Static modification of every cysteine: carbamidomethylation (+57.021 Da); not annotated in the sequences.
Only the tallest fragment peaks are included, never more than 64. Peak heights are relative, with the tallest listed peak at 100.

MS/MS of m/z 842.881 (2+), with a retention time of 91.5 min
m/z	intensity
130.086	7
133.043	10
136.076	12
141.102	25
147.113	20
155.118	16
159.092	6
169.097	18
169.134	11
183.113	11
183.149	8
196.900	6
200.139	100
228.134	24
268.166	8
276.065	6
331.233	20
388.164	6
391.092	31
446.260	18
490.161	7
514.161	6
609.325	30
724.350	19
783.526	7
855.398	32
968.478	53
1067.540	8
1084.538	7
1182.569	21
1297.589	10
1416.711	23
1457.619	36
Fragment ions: y1 = 147.113, y3 = 331.233, y4 = 446.260, y5 = 609.325, y6 = 724.350, y7 = 855.398, y8 = 968.478, y9 = 1067.540, y10 = 1182.569, y11 = 1297.589, y12 = 1457.619, b2 = 228.134, b3 = 388.164, y1-NH3 = 130.086, a2 = 200.139, CD internal = 276.065, CDD internal = 391.092, CDDV internal = 490.161, C(cam) immonium = 133.043, Y immonium = 136.076
Leading candidate: NICDDVLMDYDALK (99%)
PTMs: only the fixed ones
Elemental formula: C71H113N17O26S2
Theoretical neutral mass: 1683.7484 Da
Backbone bonds with an ion: 11 of 13
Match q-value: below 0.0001
Protein's organism: Cajanus cajan
Measured neutral mass: 1683.747 Da

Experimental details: Species: Cajanus cajan. The digestion used trypsin. Data were collected on Q Exactive HF.